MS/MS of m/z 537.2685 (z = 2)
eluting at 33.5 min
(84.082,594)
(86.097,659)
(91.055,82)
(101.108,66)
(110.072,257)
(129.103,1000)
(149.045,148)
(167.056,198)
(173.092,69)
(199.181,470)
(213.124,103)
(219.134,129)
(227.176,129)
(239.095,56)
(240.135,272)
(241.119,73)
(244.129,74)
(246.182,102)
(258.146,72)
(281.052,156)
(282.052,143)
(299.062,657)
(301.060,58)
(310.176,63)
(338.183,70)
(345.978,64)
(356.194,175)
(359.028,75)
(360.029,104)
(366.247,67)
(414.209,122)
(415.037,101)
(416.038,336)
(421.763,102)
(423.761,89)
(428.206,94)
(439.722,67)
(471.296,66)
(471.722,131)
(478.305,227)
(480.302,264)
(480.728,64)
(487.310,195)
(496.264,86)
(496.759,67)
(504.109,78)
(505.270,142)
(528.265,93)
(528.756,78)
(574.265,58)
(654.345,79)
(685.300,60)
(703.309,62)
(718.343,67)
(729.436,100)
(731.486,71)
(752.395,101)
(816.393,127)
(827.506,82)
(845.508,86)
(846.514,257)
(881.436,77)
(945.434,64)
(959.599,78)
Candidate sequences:
  KEIEAM(ox)HSL (99%)
Modified residues: oxidation on M6
Calculated monoisotopic mass: 1072.5223 Da
Error: +0.1 ppm
Explained intensity: 36%
Backbone bonds with an ion: 7 of 8
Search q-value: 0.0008
Source protein: Lysine-specific demethylase 5A (KDM5A, P29375)
Neutral mass: 1072.522 Da
Order taken from the database: A5-M6
Assignments:
* 219.134 = y2
* 356.194 = y3
* 574.265 = y5
* 703.309 = y6
* 816.393 = y7
* 945.434 = y8
* 258.146 = b2
* 718.343 = b6
* 428.206 = b7^2
* 471.722 = b8^2
* 338.183 = y3-H2O
* 685.300 = y6-H2O
* 752.395 = y7-CH4SO
* 881.436 = y8-CH4SO
* 240.135 = b2-H2O
* 241.119 = b2-NH3
* 654.345 = b6-CH4SO
* 101.108 = a1
* 505.270 = prec-CH4SO^2
* 528.265 = prec-H2O^2
* 528.756 = prec-NH3^2
* 84.082 = imm. K-NH3
* 86.097 = imm. L/I
* 110.072 = imm. H

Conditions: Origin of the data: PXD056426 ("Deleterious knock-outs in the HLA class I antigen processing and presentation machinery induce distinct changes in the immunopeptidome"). Species: Homo sapiens. Experimental condition: strain: HAP1; material: cultured cells; extract: HLA class I immunopeptides (W6/32 immunoprecipitation). The peptides went into the measurement without being digested by a protease. MS2 spectra: HCD, acquired on Q Exactive HF.